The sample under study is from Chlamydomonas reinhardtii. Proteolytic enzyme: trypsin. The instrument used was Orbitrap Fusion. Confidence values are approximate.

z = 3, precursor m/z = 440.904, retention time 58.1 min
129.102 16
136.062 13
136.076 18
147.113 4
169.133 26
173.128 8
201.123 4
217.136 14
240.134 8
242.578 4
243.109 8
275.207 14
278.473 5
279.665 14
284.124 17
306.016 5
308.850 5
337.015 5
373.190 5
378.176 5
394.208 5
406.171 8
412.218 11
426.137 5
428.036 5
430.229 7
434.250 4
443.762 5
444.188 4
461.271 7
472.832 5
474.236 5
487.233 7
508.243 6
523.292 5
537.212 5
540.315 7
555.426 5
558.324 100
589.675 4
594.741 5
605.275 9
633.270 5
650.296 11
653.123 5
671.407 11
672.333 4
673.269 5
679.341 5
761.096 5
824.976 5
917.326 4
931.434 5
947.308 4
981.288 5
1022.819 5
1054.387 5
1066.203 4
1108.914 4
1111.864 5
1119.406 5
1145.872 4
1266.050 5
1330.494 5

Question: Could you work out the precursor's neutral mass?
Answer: Evaluating 3 × (m/z − 1.00728) gives 1319.690 Da.

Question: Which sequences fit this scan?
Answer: IMGANYIPGEKK (0.99)

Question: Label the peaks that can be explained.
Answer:
129.102 → y1-H2O+
136.076 → imm Y
147.113 → y1+
217.136 → a2+
243.109 → internal-GAN
275.207 → y2+
279.665 → y5++
284.124 → internal-PGE
373.190 → b4+
406.171 → internal-GANY
412.218 → internal-PGEK
461.271 → y4+
487.233 → b5+
540.315 → y5-H2O+
558.324 → y5+
633.270 → b6-NH3+
650.296 → b6+
671.407 → y6+

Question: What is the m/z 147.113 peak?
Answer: m/z 147.113, ion y1+, the last residue (K), charge 1+.